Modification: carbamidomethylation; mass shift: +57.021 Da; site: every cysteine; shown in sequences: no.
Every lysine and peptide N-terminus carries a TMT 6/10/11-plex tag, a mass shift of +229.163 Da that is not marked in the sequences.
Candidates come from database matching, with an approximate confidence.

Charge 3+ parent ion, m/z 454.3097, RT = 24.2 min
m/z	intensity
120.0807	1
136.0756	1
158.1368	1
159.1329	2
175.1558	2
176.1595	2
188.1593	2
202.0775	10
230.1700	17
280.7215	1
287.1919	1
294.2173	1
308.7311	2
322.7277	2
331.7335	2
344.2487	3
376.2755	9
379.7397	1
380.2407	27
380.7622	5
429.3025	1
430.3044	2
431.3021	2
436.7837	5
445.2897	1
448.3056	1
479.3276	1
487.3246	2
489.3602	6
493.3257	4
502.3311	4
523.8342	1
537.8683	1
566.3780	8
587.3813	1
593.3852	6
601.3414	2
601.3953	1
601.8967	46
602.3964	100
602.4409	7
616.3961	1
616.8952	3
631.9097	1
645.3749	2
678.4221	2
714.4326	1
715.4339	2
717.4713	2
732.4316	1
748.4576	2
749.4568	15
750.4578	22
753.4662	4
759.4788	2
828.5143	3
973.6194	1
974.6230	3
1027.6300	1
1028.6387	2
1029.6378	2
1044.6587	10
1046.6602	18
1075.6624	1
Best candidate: RPYIILK
Certainty: 60%
Runners-up: another sequence or form (40%)
Neutral mass: 1359.907 Da
Ions assigned:
120.0807	1	unassigned
136.0756	1	immonium Y
158.1368	1	unassigned
159.1329	2	unassigned
175.1558	2	unassigned
176.1595	2	unassigned
188.1593	2	unassigned
202.0775	10	unassigned
230.1700	17	tag ion
280.7215	1	unassigned
287.1919	1	unassigned
294.2173	1	unassigned
308.7311	2	unassigned
322.7277	2	unassigned
331.7335	2	unassigned
344.2487	3	unassigned
376.2755	9	y1
379.7397	1	unassigned
380.2407	27	b4^2+
380.7622	5	unassigned
429.3025	1	unassigned
430.3044	2	unassigned
431.3021	2	unassigned
436.7837	5	b5^2+
445.2897	1	unassigned
448.3056	1	prec-H2O^3+
479.3276	1	unassigned
487.3246	2	unassigned
489.3602	6	y2
493.3257	4	b6^2+
502.3311	4	unassigned
523.8342	1	unassigned
537.8683	1	unassigned
566.3780	8	unassigned
587.3813	1	unassigned
593.3852	6	unassigned
601.3414	2	unassigned
601.3953	1	unassigned
601.8967	46	unassigned
602.3964	100	unassigned
602.4409	7	y3
616.3961	1	unassigned
616.8952	3	unassigned
631.9097	1	unassigned
645.3749	2	unassigned
678.4221	2	unassigned
714.4326	1	unassigned
715.4339	2	unassigned
717.4713	2	unassigned
732.4316	1	unassigned
748.4576	2	unassigned
749.4568	15	unassigned
750.4578	22	unassigned
753.4662	4	unassigned
759.4788	2	b4
828.5143	3	unassigned
973.6194	1	unassigned
974.6230	3	unassigned
1027.6300	1	unassigned
1028.6387	2	unassigned
1029.6378	2	unassigned
1044.6587	10	unassigned
1046.6602	18	unassigned
1075.6624	1	unassigned

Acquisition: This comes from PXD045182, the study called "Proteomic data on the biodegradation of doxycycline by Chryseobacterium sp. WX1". In terms of species, the sample is from Chryseobacterium sp. P567. Sample details: strain: WX1; material: cells; time: 24 h; medium: doxycycline degradation medium. Cleavage enzyme: trypsin. Spectra were recorded on Orbitrap Exploris 480 using HCD fragmentation.